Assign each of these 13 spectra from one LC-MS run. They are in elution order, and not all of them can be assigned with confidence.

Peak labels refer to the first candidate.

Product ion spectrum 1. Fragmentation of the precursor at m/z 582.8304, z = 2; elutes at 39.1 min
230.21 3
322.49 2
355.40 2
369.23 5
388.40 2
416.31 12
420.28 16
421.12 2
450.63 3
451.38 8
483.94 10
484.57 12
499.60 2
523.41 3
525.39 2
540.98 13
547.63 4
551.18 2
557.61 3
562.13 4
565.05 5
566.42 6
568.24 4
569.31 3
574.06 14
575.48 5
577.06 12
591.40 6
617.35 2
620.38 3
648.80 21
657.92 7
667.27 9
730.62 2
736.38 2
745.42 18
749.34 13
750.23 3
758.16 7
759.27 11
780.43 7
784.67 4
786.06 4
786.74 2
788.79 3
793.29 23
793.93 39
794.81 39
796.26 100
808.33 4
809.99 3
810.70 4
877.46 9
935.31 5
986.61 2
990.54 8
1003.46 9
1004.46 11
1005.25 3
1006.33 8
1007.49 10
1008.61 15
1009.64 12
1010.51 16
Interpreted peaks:
mz,ion
416.31,y3
745.42,y6
420.28,b1
620.38,b3
749.34,b4
877.46,b5
990.54,b6
574.06,prec-H2O++
421.12,b1 13C
750.23,b4 13C
Ranking:
1) (tmtpro)-DSLEQLR, probability 85%
Formula: C43[13C]7H86N12[15N]2O17 | Share of listed intensity explained: 16% | Bonds covered: 5 of 6 | Protein match: Antiviral innate immune response effector IFIT1 (IFIT1, P09914) | Location: 12-18 | Measured neutral mass: 1163.646 Da

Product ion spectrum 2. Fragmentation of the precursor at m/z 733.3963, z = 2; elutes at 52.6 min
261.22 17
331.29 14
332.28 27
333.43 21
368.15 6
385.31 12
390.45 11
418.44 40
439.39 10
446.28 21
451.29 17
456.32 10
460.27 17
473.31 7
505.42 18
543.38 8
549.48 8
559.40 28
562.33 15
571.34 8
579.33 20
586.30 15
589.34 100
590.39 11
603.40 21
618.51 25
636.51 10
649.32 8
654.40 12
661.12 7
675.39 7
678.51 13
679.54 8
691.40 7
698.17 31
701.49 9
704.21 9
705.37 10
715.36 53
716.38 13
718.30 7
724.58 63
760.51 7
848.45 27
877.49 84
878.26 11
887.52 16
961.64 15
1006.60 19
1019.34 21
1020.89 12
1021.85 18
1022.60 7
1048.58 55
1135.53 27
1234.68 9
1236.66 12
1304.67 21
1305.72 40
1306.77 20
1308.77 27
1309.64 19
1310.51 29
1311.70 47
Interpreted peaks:
mz,ion
331.29,y3
460.27,y4
589.34,y5
961.64,y9
1048.58,y10
418.44,b1
505.42,b2
562.33,b3
649.32,b4
877.49,b6
1006.60,b7
1135.53,b8
1234.68,b9
571.34,y5-H2O
390.45,a1
724.58,prec-H2O++
590.39,y5 13C
Ranking:
1) (tmtpro)-LSGSLDEEVGR, probability 99%
Formula: C55[13C]7H105N15[15N]2O23 | Share of listed intensity explained: 39% | Bonds covered: 8 of 10 | Protein match: Envoplakin (EVPL, Q92817) | Location: 1391-1401 | Measured neutral mass: 1464.778 Da

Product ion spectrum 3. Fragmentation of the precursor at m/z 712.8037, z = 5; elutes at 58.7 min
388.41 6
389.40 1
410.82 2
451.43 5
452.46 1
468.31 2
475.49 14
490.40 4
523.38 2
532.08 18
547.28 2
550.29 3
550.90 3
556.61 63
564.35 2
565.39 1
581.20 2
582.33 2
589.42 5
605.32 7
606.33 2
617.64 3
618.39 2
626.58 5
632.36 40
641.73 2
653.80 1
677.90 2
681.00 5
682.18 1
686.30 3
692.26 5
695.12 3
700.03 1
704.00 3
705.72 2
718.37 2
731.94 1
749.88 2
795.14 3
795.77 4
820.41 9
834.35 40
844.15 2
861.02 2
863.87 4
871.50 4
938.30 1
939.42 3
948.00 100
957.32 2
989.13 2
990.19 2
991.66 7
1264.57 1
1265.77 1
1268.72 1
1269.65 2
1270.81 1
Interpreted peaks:
mz,ion
451.43,y1
948.00,y16++
632.36,y16+++
692.26,b4
820.41,b5
532.08,b7++
834.35,b10++
475.49,b6++ or b2-H2O
452.46,y1 13C
Ranking:
1) (tmtpro)-STAQQELDGK(tmtpro)PASPTPVIVASHTANK(tmtpro), probability 90%
Formula: C137[13C]21H262N36[15N]6O49 | Share of listed intensity explained: 55% | Bonds covered: 5 of 25 | Protein match: Coatomer subunit beta' (COPB2, P35606) | Location: 847-872 | Measured neutral mass: 3558.982 Da

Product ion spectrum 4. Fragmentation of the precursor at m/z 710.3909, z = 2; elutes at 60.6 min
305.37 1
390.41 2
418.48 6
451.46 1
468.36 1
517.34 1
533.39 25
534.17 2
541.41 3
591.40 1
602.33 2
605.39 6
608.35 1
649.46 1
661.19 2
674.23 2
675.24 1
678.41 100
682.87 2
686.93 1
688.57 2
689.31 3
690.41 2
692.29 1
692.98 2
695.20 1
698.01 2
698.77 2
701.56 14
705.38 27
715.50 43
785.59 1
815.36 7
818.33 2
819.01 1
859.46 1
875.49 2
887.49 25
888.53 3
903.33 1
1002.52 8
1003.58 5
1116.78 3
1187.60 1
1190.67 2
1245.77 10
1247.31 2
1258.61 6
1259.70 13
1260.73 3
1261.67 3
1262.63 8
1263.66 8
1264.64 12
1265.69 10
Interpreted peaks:
mz,ion
602.33,y5
715.50,y6
887.49,y8
1002.52,y9
418.48,b1
533.39,b2
705.38,b4
1003.58,b7
1116.78,b8
1245.77,b9
701.56,prec-H2O++
888.53,y8 13C
Ranking:
1) (tmtpro)-LDGDLGQIER, probability 99%
Formula: C54[13C]7H103N15[15N]2O21 | Share of listed intensity explained: 43% | Bonds covered: 7 of 9 | Protein match: Envoplakin (EVPL, Q92817) | Location: 534-543 | Measured neutral mass: 1418.767 Da

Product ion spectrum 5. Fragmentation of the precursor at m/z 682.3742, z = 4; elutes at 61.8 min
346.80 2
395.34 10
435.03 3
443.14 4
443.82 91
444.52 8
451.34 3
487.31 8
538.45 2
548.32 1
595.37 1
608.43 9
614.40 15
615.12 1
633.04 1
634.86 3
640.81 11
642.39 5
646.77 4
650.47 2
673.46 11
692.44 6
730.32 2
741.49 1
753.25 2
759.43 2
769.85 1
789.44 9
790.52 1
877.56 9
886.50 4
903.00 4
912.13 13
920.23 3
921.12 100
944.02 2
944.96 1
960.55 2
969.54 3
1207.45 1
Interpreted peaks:
mz,ion
451.34,y1
692.44,y4
346.80,y4++
789.44,y5
395.34,y5++
886.50,y6
443.82,y6++
487.31,y7++
642.39,b9++
877.56,b14++
921.12,b15++
969.54,b16++
614.40,y10-H2O++
912.13,b15-H2O++
790.52,y5 13C
Ranking:
1) (tmtpro)-DFVAPHLAQPTGSQSPPPGSK(tmtpro), probability 99%
Formula: C110[13C]14H194N28[15N]4O36 | Share of listed intensity explained: 77% | Bonds covered: 6 of 20 | Protein match: FAST kinase domain-containing protein 4 (TBRG4, Q969Z0) | Location: 539-559 | Measured neutral mass: 2725.468 Da

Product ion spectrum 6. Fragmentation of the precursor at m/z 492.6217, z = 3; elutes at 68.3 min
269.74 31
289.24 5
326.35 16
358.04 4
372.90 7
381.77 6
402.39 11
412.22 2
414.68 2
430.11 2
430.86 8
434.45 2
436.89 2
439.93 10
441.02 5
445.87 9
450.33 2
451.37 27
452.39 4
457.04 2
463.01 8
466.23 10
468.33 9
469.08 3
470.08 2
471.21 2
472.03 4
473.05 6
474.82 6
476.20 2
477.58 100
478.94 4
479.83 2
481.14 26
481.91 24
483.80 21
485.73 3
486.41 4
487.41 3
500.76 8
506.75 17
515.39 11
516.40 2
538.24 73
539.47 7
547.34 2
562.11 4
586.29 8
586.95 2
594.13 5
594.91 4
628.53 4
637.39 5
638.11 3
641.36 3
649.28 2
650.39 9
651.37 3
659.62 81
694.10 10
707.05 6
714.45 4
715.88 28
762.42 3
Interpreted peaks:
mz,ion
289.24,y2
402.39,y3
515.39,y4
586.29,y5
714.45,y6
649.28,b3
762.42,b4
445.87,b5++
538.24,b7++
516.40,y4 13C
Ranking:
1) (tmtpro)-QESLQAILNR, probability 90%
Formula: C57[13C]7H111N17[15N]2O20 | Share of listed intensity explained: 18% | Bonds covered: 6 of 9 | Protein match: Microtubule-actin cross-linking factor 1, isoforms 1/2/3/4/5 (MACF1, Q9UPN3) | Location: 4457-4466 | Measured neutral mass: 1474.843 Da

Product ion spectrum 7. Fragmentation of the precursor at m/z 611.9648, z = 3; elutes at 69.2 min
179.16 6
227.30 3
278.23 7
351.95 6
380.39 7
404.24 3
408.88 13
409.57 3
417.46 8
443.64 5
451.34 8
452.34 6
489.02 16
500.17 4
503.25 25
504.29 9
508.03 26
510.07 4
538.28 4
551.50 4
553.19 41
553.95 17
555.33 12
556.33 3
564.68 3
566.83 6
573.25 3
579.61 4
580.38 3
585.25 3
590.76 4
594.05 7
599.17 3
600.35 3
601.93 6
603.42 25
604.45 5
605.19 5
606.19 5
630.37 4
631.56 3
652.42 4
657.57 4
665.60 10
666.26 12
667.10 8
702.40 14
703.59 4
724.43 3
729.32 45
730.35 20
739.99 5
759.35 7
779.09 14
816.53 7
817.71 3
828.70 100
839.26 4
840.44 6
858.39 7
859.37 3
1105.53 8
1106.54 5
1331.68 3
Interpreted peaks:
mz,ion
179.16,y1
278.23,y2
503.25,y4
729.32,y6
858.39,y7
603.42,b3
702.40,b4
759.35,b5
816.53,b6
408.88,b6++
489.02,b7++
1105.53,b8
553.19,b8++
601.93,b9++
1331.68,b10
666.26,b10++
779.09,b12++
828.70,b13++
504.29,y4 13C
604.45,b3 13C
703.59,b4 13C
730.35,y6 13C
817.71,b6 13C
859.37,y7 13C
1106.54,b8 13C
Ranking:
1) (tmtpro)-GLQVGGC(cam)EPEPQVC(cam), probability 99%
Formula: C70[13C]7H125N19[15N]2O26S2 | Share of listed intensity explained: 64% | Bonds covered: 10 of 13 | Protein match: Thimet oligopeptidase (THOP1, P52888) | Location: 676-689 | Measured neutral mass: 1832.873 Da

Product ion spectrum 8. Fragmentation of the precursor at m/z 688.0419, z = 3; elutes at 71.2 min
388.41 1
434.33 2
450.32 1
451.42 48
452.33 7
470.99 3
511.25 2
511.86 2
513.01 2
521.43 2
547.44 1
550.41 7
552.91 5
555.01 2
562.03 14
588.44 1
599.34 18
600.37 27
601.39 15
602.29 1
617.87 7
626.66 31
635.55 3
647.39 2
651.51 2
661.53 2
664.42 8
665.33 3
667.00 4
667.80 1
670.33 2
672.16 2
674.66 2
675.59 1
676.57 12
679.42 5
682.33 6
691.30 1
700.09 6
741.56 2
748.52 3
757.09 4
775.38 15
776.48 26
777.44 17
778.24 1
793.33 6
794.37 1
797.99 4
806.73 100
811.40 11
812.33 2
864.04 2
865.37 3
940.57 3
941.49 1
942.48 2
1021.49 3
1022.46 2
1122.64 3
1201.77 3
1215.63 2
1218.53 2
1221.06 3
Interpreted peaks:
mz,ion
451.42,y1
664.42,y3
940.57,y5
470.99,y5++
521.43,y6++
626.66,y8++
651.51,b4
811.40,b5
1021.49,b7
1122.64,b8
562.03,b8++
635.55,b9++
700.09,b10++
806.73,b12++
775.38,y4-H2O
776.48,y4-NH3
552.91,b8-H2O++
452.33,y1 13C
665.33,y3 13C
777.44,y4-NH3 13C
812.33,b5 13C
941.49,y5 13C
1022.46,b7 13C
Ranking:
1) (tmtpro)-ASSTC(cam)PLTFENVK(tmtpro), probability 99%
Formula: C78[13C]14H150N18[15N]4O28S | Share of listed intensity explained: 65% | Bonds covered: 7 of 12 | Protein match: Short/branched chain specific acyl-CoA dehydrogenase, mitochondrial (ACADSB, P45954) | Location: 257-269 | Measured neutral mass: 2061.104 Da

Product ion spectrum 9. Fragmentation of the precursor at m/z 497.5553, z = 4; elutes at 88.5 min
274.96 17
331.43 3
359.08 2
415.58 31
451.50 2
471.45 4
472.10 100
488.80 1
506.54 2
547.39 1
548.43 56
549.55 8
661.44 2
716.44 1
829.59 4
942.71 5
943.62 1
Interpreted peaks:
mz,ion
548.43,y2
274.96,y2++
331.43,y3++
506.54,y6++
549.55,y2 13C
Ranking:
1) (tmtpro)-LGDSWLPRPIPK(tmtpro), probability 90%
Formula: C81[13C]14H153N19[15N]4O22 | Share of listed intensity explained: 36% | Bonds covered: 3 of 11 | Protein match: E3 ubiquitin-protein ligase CBL (CBL, P22681) | Location: 586-597 | Measured neutral mass: 1986.192 Da

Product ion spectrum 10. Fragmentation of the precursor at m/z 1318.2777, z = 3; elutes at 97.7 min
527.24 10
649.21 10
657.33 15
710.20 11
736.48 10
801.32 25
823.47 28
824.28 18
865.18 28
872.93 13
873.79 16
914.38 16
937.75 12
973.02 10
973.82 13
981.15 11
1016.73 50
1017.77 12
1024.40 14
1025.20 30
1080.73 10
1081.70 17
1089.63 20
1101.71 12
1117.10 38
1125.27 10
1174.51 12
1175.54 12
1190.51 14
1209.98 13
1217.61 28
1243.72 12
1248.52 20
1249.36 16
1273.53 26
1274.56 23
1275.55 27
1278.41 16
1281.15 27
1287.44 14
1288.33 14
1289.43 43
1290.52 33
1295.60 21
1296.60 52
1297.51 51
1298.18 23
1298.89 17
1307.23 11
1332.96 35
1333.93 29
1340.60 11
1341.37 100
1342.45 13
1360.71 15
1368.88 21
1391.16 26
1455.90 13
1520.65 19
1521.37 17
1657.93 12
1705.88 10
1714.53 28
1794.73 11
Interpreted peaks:
mz,ion
1101.71,y7
872.93,y10++
937.75,y11++
981.15,y12++
1340.60,y19++
1190.51,y27+++
527.24,b6
801.32,b8
914.38,b9
1174.51,b11
1273.53,b12
1520.65,b14
1705.88,b16
1657.93,b28++
1295.60,y9-NH3
1360.71,b13 or b23-H2O++
1274.56,b12 13C
Ranking:
1) (ac)-AAAEAANC(cam)IMEVSC(cam)GQAESSEK(tmtpro)PNAEDM(ox)TSK(tmtpro), probability 70%
2) (ac)-AAAEAANC(cam)IM(ox)EVSC(cam)GQAESSEK(tmtpro)PNAEDMTSK(tmtpro), probability 20%
The doubt is over which residue is modified.
Measured neutral mass: 3951.811 Da

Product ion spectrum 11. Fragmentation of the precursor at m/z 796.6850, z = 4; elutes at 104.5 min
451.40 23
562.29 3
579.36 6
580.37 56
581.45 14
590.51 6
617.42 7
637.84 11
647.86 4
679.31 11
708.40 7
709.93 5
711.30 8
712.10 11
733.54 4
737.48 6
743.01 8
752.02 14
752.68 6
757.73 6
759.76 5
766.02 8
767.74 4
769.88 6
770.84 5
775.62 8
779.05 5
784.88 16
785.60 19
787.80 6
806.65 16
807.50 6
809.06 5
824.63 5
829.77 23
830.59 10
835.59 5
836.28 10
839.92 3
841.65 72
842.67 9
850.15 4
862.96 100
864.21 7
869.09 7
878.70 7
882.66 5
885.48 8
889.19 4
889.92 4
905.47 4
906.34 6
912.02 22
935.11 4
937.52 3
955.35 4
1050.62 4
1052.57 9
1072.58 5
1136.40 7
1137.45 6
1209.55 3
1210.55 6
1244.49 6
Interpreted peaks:
mz,ion
451.40,y1
580.37,y2
679.31,y3
752.02,y11++
784.88,b11++
841.65,b12++
581.45,y2 13C
Ranking:
1) (tmtpro)-SQTQTLESLEFIPQHVGAFSVEK(tmtpro), probability 90%
Formula: C131[13C]14H229N31[15N]4O44 | Share of listed intensity explained: 29% | Bonds covered: 5 of 22 | Protein match: Alsin (ALS2, Q96Q42) | Location: 1342-1364 | Measured neutral mass: 3182.711 Da

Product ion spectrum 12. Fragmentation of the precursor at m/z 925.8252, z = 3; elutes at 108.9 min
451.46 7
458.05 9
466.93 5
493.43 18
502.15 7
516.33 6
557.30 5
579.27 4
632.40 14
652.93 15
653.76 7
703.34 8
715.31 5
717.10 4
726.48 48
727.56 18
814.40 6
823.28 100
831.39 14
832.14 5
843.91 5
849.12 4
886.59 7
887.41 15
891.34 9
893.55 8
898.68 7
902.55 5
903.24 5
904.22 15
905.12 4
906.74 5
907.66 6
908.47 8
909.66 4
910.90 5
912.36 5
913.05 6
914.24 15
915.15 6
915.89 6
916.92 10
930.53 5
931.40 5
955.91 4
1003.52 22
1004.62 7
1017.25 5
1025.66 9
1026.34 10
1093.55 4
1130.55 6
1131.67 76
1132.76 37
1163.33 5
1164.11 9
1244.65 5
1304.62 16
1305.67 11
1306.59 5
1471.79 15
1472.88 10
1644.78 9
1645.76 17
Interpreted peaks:
mz,ion
516.33,y4
726.48,y6
930.53,y8
1093.55,y9
1304.62,y11
652.93,y11++
717.10,y12++
1644.78,y14
823.28,y14++
887.41,y15++
632.40,b3
703.34,b4
831.39,b5
1003.52,b7
1131.67,b8
1471.79,b11
1025.66,b16++
1130.55,b18++
1244.65,b20++
727.56,y6 13C
1004.62,b7 13C
1132.76,b8 13C
1305.67,y11 13C
1472.88,b11 13C
Ranking:
1) (tmtpro)-DLVAQTAQPDQPNYGFPLDLLR, probability 99%
Formula: C119[13C]7H196N30[15N]2O38 | Share of listed intensity explained: 63% | Bonds covered: 12 of 21 | Protein match: Protein FAM91A1 (FAM91A1, Q658Y4) | Location: 457-478 | Measured neutral mass: 2774.454 Da

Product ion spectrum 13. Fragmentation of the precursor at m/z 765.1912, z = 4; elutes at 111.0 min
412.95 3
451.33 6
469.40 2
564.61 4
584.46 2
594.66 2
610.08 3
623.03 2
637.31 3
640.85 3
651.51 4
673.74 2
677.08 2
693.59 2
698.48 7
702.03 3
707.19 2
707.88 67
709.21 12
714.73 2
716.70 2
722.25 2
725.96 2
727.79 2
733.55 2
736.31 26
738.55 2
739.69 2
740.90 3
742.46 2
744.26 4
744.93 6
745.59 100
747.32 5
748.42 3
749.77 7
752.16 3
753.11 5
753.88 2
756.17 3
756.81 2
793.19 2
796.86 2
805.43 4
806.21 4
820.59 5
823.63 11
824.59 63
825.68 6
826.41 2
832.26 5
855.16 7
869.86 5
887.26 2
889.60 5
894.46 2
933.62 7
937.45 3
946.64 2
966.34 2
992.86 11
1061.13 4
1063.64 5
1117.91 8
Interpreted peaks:
mz,ion
451.33,y1
564.61,y2
824.59,y4
469.40,y5++
709.21,y15+++
820.59,b5
933.62,b6
584.46,b8++
855.16,b13++
992.86,b15++
1061.13,b16++
707.88,b16+++
1117.91,b17++
745.59,b17+++
825.68,y4 13C
Ranking:
1) (tmtpro)-SFAPILPHLAEEVFQHIPYIK(tmtpro), probability 99%
Formula: C135[13C]14H227N29[15N]4O35 | Share of listed intensity explained: 64% | Bonds covered: 9 of 20 | Protein match: Isoleucine--tRNA ligase, mitochondrial (IARS2, Q9NSE4) | Location: 833-853 | Measured neutral mass: 3056.736 Da

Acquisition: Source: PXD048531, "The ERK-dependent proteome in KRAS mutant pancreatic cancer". Material from Homo sapiens was analysed. Sample conditions: material: cultured cells; health: pancreatic ductal adenocarcinoma (KRAS mutant); extract: total peptides (global proteome); multiplexed conditions: SCH772984 1 uM vs vehicle (DMSO), 1 h and 24 h; fraction: 8. The sample was digested using trypsin. The fragmentation method was CID, and the measurements were made on Orbitrap Fusion Lumos. Fragment m/z values are accurate only to about 0.5.